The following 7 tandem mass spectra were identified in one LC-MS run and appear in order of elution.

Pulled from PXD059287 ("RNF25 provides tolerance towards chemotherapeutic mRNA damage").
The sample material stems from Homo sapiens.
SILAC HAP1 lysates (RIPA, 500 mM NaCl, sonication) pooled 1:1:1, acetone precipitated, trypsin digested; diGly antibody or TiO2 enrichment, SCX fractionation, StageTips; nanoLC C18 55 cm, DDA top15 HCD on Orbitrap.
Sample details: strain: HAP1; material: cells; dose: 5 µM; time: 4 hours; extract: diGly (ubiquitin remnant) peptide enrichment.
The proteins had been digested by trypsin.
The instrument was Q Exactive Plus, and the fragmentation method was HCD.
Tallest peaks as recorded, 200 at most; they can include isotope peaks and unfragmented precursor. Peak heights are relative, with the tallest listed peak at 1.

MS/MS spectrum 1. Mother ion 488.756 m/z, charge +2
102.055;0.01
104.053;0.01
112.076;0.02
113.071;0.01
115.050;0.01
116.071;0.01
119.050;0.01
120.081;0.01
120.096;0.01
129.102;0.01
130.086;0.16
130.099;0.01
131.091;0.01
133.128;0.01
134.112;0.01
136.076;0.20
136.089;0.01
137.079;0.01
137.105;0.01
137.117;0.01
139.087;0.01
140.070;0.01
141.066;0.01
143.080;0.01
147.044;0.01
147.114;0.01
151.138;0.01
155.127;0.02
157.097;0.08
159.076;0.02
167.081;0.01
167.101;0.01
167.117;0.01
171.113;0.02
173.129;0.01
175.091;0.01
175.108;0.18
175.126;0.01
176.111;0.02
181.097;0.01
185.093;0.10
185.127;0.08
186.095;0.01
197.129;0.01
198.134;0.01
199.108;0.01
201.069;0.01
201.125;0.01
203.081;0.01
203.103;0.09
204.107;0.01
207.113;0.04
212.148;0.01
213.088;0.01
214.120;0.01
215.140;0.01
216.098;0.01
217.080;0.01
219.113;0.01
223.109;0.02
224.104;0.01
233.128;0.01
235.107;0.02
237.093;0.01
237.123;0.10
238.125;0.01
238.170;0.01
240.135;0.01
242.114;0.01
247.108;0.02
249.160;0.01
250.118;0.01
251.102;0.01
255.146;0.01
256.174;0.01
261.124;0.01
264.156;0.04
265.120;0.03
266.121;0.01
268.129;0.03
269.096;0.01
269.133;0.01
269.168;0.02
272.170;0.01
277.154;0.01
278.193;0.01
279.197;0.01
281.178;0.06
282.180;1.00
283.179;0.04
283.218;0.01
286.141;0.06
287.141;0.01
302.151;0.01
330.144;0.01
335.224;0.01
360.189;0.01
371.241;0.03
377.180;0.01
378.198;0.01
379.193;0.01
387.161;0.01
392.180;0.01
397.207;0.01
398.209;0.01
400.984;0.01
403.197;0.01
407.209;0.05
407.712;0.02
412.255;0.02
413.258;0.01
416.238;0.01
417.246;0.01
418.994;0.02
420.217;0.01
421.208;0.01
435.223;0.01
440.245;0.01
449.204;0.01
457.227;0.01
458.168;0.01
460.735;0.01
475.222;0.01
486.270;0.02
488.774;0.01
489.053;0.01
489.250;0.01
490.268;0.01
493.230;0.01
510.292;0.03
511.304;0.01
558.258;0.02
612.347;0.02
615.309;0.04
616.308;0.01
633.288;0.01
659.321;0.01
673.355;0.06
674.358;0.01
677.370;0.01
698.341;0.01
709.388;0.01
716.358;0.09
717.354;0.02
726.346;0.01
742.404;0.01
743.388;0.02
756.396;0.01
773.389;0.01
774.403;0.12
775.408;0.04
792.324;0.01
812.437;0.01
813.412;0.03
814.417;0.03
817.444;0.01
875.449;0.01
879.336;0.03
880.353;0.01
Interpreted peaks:
136.08	imm(Y)
137.08	imm(Y) isotope
167.12	y1-H2O
175.11	a2
176.11	a2 isotope
185.09	b2-H2O
185.13	y1
186.10	b2-H2O isotope
203.10	b2
204.11	b2 isotope
213.09	int DP
237.12	int TY-CO
238.13	int TY-CO isotope
247.11	int TY-H2O
249.16	int YI-CO
265.12	int TY
266.12	int TY isotope
277.15	int YI
282.18	y2
286.14	b3-H2O
287.14	b3-H2O isotope
379.19	y3-H2O
392.18	int YID
397.21	y3
398.21	y3 isotope
449.20	b4-H2O
493.23	int TYID
510.29	y4
673.36	y5
674.36	y5 isotope
756.40	y6-H2O
774.40	y6
775.41	y6 isotope
875.45	y7
Best match: TTTYIDPR(+10.01)
How sure: 99%
Calculated monoisotopic mass: 975.4901 Da | Cleavages seen: 7 of 7 | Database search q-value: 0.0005

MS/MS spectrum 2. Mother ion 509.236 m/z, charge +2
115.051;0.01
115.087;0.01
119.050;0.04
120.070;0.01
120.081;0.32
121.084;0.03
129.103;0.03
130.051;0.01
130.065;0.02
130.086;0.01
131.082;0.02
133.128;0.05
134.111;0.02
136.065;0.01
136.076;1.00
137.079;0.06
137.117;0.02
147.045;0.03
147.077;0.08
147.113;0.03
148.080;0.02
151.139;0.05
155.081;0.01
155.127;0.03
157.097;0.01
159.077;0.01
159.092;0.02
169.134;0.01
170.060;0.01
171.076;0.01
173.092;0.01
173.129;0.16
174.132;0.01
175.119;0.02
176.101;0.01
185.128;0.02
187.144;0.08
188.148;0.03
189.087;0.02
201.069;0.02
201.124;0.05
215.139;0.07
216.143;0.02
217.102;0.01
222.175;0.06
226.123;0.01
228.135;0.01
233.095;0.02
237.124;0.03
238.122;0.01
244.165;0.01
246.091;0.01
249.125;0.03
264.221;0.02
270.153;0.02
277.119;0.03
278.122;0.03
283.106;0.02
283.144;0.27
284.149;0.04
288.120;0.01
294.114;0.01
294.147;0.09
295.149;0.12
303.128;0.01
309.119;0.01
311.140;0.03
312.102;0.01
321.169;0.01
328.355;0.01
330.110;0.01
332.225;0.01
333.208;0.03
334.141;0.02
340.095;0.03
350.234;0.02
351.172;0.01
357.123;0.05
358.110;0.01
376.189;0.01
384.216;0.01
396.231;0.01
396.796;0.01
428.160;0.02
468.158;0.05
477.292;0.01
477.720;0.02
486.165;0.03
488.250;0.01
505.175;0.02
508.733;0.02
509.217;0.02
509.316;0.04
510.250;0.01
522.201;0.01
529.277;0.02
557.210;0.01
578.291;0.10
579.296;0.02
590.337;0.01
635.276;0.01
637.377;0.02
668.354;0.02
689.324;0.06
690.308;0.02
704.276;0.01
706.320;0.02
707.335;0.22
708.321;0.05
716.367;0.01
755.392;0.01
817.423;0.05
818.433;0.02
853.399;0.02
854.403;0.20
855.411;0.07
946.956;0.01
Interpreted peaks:
120.08	imm(F)
121.08	imm(F) isotope
133.13	y1-H2O
134.11	y1-NH3
136.08	imm(Y)
137.08	imm(Y) isotope
151.14	y1
222.18	y2
249.13	int FE-CO
277.12	int FE
283.14	a2
284.15	a2 isotope
311.14	b2
330.11	int EC[+125.0477]-CO
332.23	y3-H2O
333.21	y3-NH3
340.10	int EC[+125.0477]-H2O
350.23	y3
357.12	int C[+125.0477]Q
358.11	int EC[+125.0477]
428.16	int C[+125.0477]QA
468.16	int EC[+125.0477]Q-H2O
486.17	int EC[+125.0477]Q
505.18	int FEC[+125.0477]
578.29	y4
579.30	y4 isotope
689.32	y5-H2O
690.31	y5-NH3
707.34	y5
854.40	y6
855.41	y6 isotope
Best match: YFEC[+125.0477]QAK[+4.0251]
How sure: 90%

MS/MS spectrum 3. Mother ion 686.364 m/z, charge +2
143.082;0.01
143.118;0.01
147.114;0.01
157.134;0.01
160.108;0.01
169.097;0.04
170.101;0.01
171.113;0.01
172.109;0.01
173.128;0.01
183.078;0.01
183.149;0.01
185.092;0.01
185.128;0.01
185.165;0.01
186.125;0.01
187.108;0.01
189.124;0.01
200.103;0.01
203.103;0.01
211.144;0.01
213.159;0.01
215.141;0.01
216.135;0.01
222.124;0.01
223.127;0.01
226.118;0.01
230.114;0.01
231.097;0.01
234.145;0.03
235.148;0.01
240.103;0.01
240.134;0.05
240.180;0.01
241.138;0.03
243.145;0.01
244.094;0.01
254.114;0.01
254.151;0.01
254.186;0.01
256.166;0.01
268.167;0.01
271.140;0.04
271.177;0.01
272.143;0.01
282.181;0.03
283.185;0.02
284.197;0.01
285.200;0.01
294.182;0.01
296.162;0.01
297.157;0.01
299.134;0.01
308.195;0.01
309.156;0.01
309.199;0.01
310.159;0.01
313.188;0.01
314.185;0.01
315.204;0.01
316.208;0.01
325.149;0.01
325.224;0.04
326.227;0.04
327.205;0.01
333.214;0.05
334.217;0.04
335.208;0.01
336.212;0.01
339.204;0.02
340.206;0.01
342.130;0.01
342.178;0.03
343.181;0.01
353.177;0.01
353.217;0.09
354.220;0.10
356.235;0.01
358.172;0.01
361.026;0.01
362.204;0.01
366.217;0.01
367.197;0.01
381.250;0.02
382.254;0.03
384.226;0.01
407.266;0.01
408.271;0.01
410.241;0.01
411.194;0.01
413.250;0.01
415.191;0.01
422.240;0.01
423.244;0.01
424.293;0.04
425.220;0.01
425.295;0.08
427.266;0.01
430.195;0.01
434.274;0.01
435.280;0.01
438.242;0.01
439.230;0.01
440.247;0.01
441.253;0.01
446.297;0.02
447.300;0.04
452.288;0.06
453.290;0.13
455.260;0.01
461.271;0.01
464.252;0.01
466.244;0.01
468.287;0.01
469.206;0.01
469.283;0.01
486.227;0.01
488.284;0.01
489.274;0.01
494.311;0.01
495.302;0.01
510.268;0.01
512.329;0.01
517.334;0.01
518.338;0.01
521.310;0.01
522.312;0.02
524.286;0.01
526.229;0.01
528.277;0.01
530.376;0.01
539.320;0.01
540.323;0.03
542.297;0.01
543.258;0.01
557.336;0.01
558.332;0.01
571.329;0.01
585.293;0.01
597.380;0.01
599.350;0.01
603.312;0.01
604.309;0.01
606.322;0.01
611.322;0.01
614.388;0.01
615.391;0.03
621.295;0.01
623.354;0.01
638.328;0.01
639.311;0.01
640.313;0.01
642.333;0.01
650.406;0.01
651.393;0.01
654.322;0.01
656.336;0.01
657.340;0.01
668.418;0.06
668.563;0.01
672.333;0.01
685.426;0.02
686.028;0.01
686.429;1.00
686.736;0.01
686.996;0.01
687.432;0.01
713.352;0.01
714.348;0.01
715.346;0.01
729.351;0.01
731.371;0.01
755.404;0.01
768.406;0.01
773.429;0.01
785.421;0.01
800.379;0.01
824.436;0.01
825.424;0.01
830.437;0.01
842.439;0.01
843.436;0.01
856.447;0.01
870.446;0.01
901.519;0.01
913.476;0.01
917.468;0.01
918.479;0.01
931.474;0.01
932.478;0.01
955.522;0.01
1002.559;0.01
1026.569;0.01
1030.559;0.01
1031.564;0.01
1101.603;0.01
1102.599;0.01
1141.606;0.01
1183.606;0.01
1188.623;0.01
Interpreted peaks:
143.08	b2
171.11	y2-H2O
189.12	y2
243.15	a3
254.11	b3-NH3
271.14	b3
272.14	b3 isotope
314.19	a4
325.15	b4-NH3
342.18	b4
343.18	b4 isotope
427.27	a5
438.24	b5-NH3
455.26	b5
488.28	y4
524.29	b6-H2O
542.30	b6
585.29	y5-H2O
603.31	y5
606.32	y11-H2O++
623.35	b7-H2O
642.33	y12-NH3++
713.35	y6-H2O
714.35	y6-NH3
715.35	y6-NH3 isotope
731.37	y6
830.44	y7
917.47	y8
918.48	y8 isotope
1030.56	y9
1031.56	y9 isotope
1101.60	y10
1102.60	y10 isotope
1183.61	b11
Best match: AAQALSVQDK(+114.04)GLG
How sure: 90%
Calculated monoisotopic mass: 1370.7154 Da | Cleavages seen: 9 of 12

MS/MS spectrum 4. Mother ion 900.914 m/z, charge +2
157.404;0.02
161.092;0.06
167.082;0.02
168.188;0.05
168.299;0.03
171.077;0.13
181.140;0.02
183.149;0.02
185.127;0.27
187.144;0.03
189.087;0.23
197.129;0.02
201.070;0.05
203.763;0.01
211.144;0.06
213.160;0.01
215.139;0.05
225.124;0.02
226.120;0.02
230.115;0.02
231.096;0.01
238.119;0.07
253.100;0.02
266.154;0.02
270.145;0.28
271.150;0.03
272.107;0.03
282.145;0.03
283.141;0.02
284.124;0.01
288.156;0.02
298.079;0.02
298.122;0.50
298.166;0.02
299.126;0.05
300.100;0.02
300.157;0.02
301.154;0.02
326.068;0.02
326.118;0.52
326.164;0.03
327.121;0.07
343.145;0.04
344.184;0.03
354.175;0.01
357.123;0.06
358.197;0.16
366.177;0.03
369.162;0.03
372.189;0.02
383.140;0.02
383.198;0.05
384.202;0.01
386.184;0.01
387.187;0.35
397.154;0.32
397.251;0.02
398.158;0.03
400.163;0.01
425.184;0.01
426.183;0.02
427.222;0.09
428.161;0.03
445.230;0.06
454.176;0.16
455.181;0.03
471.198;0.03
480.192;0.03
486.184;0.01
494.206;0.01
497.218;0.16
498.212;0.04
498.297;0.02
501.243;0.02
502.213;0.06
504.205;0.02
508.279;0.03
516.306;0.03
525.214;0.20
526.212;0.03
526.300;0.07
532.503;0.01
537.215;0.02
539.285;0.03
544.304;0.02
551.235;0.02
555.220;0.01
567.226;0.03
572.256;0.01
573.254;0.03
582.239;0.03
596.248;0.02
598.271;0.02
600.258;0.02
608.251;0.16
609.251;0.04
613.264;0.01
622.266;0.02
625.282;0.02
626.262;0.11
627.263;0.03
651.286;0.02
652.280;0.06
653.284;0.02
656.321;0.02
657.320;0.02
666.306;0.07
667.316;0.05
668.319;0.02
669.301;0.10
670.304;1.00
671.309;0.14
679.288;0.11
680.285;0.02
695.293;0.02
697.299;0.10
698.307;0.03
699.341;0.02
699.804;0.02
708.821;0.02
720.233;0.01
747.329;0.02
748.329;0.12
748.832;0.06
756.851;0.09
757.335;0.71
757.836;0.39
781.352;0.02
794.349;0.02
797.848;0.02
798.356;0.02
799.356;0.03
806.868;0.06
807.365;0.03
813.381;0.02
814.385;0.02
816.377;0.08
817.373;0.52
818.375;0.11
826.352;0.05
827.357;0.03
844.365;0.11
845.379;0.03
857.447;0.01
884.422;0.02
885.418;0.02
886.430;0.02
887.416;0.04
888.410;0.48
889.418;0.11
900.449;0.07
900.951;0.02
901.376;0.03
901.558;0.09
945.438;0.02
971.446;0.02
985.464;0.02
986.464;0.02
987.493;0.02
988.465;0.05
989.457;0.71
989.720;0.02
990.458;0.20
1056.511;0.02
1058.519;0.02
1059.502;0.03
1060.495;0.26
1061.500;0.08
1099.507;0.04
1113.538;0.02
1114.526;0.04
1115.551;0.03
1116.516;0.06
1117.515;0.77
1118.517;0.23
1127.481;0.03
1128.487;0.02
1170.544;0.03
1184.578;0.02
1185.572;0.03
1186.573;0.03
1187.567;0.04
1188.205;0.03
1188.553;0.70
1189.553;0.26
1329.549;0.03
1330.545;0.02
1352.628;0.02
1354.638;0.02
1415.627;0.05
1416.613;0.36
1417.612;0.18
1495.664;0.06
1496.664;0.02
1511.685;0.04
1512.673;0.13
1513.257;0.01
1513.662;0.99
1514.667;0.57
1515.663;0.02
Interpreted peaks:
161.09	a2
171.08	b2-H2O
185.13	y1
189.09	b2
197.13	int VP
230.12	int GAT
270.15	b3-H2O
271.15	b3-H2O isotope
272.11	int C[+125.0477]A-CO
282.15	y2-H2O
284.12	int PAD
288.16	b3
298.12	int PC[+125.0477]-CO
299.13	int PC[+125.0477]-CO isotope
300.10	int C[+125.0477]A
300.16	y2
301.15	int AGAT
326.12	int PC[+125.0477]
327.12	int PC[+125.0477] isotope
357.12	int C[+125.0477]AG
387.19	y3
397.15	int PC[+125.0477]A
398.16	int PC[+125.0477]A isotope
425.18	int VPC[+125.0477]
428.16	int C[+125.0477]AGA
454.18	int PC[+125.0477]AG
455.18	int PC[+125.0477]AG isotope
486.18	int PADSD
502.21	y4
525.21	int PC[+125.0477]AGA
526.21	int PC[+125.0477]AGA isotope
573.25	y5
613.26	b5
626.26	int PC[+125.0477]AGAT
627.26	int PC[+125.0477]AGAT isotope
670.30	y6
671.31	y6 isotope
699.80	y13-H2O++
748.33	y14-H2O++
748.83	y14-H2O++ isotope
757.34	y14++
757.84	y14++ isotope
794.35	b8-H2O
798.36	y15-NH3++
799.36	y7-H2O
806.87	y15++
807.37	y15++ isotope
817.37	y7
818.38	y7 isotope
888.41	y8
889.42	y8 isotope
971.45	y9-H2O
989.46	y9
990.46	y9 isotope
1060.50	y10
1061.50	y10 isotope
1099.51	y11-H2O
1117.52	y11
1118.52	y11 isotope
1170.54	y12-H2O
1188.55	y12
1189.55	y12 isotope
1416.61	y13
1417.61	y13 isotope
1495.66	y14-H2O
1496.66	y14-H2O isotope
1513.66	y14
1514.67	y14 isotope
1515.66	y14 2nd isotope
Best match: TSVPC[+125.0477]AGATAFPADSDR[+10.0083]
How sure: 90%

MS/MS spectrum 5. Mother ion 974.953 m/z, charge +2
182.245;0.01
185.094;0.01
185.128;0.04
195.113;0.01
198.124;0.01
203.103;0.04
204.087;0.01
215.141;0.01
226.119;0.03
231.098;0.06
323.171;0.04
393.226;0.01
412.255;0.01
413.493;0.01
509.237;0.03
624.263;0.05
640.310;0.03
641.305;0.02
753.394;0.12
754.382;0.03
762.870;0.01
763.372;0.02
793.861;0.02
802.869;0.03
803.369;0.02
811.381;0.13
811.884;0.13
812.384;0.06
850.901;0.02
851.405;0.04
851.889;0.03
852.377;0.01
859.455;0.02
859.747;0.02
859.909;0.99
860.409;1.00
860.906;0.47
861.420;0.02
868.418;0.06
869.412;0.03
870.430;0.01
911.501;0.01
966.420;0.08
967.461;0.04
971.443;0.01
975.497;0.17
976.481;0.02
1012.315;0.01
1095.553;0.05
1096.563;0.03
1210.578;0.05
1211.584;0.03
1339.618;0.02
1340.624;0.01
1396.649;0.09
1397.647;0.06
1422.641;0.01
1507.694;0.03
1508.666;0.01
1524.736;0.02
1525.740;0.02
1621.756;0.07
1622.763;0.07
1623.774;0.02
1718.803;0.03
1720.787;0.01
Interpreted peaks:
185.13	y1
195.11	int PP
198.12	int PQ-CO
203.10	a2
226.12	int PQ
231.10	b2
323.17	int PPQ
412.26	y3
509.24	int PPQGE
624.26	int PPQGED
640.31	y4
753.39	y5
802.87	y13-NH3++
803.37	y13-NH3++ isotope
811.38	y13++
811.88	y13++ isotope
812.38	y13++ 2nd isotope
850.90	y14-H2O++
851.41	y6-NH3
859.91	y14++
860.41	y14++ isotope
860.91	y14++ 2nd isotope
868.42	y6
1095.55	y8
1096.56	y8 isotope
1210.58	y9
1211.58	y9 isotope
1339.62	y10
1340.62	y10 isotope
1396.65	y11
1397.65	y11 isotope
1507.69	y12-NH3
1621.76	y13
1622.76	y13 isotope
1623.77	y13 2nd isotope
1718.80	y14
Best match: TEPPQGEDQVDIC[+125.0477]NLR[+10.0083]
How sure: 90%

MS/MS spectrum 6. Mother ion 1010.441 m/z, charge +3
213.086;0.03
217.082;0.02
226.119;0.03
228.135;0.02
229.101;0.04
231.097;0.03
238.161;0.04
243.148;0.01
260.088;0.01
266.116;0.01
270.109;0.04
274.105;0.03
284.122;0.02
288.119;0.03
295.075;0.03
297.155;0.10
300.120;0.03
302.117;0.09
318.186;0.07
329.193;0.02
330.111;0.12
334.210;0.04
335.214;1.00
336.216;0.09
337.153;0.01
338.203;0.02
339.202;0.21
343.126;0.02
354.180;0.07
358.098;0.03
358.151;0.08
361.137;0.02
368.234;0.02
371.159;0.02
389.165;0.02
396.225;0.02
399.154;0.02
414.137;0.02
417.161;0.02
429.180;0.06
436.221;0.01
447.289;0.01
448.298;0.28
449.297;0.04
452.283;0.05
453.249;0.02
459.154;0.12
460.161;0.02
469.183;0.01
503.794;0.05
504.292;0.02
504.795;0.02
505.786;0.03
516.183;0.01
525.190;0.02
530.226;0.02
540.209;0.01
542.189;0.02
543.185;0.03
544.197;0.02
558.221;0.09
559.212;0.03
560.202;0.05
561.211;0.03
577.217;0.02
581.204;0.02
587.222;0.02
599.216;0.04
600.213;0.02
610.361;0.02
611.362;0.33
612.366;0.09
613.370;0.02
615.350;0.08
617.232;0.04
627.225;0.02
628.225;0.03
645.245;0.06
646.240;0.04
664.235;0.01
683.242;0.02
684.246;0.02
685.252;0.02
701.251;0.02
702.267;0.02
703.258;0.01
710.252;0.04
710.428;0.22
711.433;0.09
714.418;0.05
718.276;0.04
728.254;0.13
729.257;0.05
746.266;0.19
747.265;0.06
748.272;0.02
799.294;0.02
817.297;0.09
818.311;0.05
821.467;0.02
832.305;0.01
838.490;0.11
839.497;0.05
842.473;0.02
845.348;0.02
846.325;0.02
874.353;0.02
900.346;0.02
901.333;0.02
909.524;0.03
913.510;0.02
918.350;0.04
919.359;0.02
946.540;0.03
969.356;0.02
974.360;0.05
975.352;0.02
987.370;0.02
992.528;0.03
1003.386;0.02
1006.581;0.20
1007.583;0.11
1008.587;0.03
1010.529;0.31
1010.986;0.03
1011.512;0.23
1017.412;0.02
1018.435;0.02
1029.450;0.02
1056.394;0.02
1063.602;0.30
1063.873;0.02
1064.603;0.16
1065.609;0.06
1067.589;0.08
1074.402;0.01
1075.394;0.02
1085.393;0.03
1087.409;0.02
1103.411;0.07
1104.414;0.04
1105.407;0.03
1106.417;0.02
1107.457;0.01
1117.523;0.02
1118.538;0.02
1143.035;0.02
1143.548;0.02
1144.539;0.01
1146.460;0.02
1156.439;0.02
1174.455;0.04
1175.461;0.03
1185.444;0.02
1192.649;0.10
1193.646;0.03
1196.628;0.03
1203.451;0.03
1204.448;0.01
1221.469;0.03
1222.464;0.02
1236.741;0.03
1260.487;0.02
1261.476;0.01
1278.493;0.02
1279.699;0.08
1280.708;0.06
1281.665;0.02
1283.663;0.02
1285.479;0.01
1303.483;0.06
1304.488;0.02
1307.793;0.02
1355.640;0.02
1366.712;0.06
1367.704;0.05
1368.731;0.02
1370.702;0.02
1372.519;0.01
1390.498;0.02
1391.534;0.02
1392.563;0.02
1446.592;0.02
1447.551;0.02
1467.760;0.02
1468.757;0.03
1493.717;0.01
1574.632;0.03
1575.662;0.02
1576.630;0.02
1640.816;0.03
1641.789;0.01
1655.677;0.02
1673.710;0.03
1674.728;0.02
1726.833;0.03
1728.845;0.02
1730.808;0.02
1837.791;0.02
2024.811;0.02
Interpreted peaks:
213.09	int ET-H2O
217.08	int ES
226.12	int GPA
228.14	int QV
229.10	int PM
231.10	int ET
238.16	y2
260.09	int SGD
270.11	int ETG-H2O
274.11	int ESG
288.12	int ETG
297.16	int PAQ
302.12	a2
318.19	y3-NH3
330.11	b2
335.21	y3
336.22	y3 isotope
354.18	int GPAQ
361.14	int SGDT
371.16	int SEGP
396.23	int PAQV
417.16	int ETGE
429.18	int PMEA
448.30	y4
449.30	y4 isotope
459.15	b3
460.16	b3 isotope
503.79	y9++
504.29	y9++ isotope
504.80	y9++ 2nd isotope
542.19	b4-H2O
558.22	int PMEAE
560.20	b4
599.22	b5-H2O
611.36	y5
612.37	y5 isotope
613.37	y5 2nd isotope
617.23	b5
710.43	y6
711.43	y6 isotope
718.28	a6
728.25	b6-H2O
729.26	b6-H2O isotope
746.27	b6
747.27	b6 isotope
748.27	b6 2nd isotope
821.47	y7-NH3
838.49	y7
839.50	y7 isotope
909.52	y8
974.36	b8
1006.58	y9
1007.58	y9 isotope
1008.59	y9 2nd isotope
1063.60	y10
1064.60	y10 isotope
1065.61	y10 2nd isotope
1085.39	b9-H2O
1103.41	b9
1104.41	b9 isotope
1156.44	b10-H2O
1174.46	b10
1175.46	b10 isotope
1192.65	y11
1193.65	y11 isotope
1285.48	b11-H2O
1303.48	b11
1304.49	b11 isotope
1366.71	y13
1367.70	y13 isotope
1372.52	b12-H2O
1390.50	b12
1447.55	b13
1467.76	y14
1468.76	y14 isotope
1726.83	y17
Best match: TC[+125.0477]ETGEPMEAESGDTSSEGPAQVYLPGR[+6.0201]
How sure: 90%

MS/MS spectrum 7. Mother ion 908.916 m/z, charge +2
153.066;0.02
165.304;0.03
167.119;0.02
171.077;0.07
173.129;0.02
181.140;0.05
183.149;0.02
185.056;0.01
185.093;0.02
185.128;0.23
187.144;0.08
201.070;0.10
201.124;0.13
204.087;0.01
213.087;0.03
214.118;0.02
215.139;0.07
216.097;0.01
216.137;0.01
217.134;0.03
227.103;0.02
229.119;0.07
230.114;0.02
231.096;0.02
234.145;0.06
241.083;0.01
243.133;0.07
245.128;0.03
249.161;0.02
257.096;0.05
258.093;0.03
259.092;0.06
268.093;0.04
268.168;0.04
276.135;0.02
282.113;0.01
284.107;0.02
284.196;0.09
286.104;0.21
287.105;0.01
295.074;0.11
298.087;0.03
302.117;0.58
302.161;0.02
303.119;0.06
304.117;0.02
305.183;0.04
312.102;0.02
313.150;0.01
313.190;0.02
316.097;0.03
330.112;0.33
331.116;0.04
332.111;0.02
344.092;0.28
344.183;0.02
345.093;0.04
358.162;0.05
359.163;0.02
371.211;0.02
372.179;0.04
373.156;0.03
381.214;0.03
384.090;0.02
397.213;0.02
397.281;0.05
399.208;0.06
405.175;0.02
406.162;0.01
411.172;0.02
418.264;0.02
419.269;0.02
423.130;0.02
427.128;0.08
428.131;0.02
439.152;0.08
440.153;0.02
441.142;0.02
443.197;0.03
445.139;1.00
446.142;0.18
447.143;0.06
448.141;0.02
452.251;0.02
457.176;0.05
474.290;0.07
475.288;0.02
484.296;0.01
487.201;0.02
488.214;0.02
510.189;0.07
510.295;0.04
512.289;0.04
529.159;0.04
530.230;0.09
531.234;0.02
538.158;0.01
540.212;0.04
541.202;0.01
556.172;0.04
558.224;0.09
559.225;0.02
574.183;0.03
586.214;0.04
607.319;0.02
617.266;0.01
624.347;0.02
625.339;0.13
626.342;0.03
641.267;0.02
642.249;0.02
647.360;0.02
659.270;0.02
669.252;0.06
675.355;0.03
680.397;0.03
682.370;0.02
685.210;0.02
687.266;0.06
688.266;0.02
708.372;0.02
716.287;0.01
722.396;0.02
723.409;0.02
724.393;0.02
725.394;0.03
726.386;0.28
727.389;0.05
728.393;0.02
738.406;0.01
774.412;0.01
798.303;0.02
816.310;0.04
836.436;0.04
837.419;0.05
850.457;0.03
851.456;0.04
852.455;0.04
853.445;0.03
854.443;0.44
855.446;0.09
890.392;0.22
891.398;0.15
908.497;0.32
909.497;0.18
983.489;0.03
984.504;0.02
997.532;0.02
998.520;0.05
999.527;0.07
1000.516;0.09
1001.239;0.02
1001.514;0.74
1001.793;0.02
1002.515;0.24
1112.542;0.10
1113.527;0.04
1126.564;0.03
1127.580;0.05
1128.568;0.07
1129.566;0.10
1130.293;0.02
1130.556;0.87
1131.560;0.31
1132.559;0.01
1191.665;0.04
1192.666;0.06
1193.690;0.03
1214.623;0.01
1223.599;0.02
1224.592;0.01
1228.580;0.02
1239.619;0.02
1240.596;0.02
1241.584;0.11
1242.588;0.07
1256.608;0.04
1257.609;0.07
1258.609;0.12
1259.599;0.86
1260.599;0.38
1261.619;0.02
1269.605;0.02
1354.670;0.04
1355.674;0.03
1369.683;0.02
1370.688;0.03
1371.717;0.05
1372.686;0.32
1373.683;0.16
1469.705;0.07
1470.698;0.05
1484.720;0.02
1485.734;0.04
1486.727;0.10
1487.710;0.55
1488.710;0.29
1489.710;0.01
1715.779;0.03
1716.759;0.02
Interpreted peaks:
167.12	y1-H2O
185.13	y1
201.12	int DL-CO
215.14	int LE-CO
229.12	int DL
230.11	int QT
231.10	int EE-CO
241.08	int EE-H2O
243.13	int LE
259.09	int EE
276.14	int FQ
284.20	y2
302.12	a2
303.12	a2 isotope
312.10	b2-H2O
316.10	int C[+125.0477]D-CO
330.11	b2
331.12	b2 isotope
344.09	int C[+125.0477]D
345.09	int C[+125.0477]D isotope
358.16	int DLE
359.16	int DLE isotope
372.18	int LEE
397.28	y3
405.18	int EFQ
406.16	int EEF
427.13	b3-H2O
428.13	b3-H2O isotope
443.20	int TC[+125.0477]L
445.14	b3
446.14	b3 isotope
447.14	b3 2nd isotope
457.18	int C[+125.0477]DL
487.20	int DLEE
530.23	a4
531.23	a4 isotope
540.21	b4-H2O
558.22	b4
559.23	b4 isotope
625.34	y4
626.34	y4 isotope
659.27	a5
669.25	b5-H2O
687.27	b5
688.27	b5 isotope
708.37	y5-H2O
726.39	y5
727.39	y5 isotope
728.39	y5 2nd isotope
798.30	b6-H2O
816.31	b6
836.44	y6-H2O
837.42	y6-NH3
854.44	y6
855.45	y6 isotope
1001.51	y7
1002.52	y7 isotope
1112.54	y8-H2O
1113.53	y8-NH3
1130.56	y8
1131.56	y8 isotope
1132.56	y8 2nd isotope
1241.58	y9-H2O
1242.59	y9-H2O isotope
1259.60	y9
1260.60	y9 isotope
1354.67	y10-H2O
1355.67	y10-H2O isotope
1372.69	y10
1373.68	y10 isotope
1469.71	y11-H2O
1470.70	y11-H2O isotope
1487.71	y11
1488.71	y11 isotope
1489.71	y11 2nd isotope
1715.78	y12
Best match: TC[+125.0477]DLEEFQTC[+125.0477]LVR[+10.0083]
How sure: 90%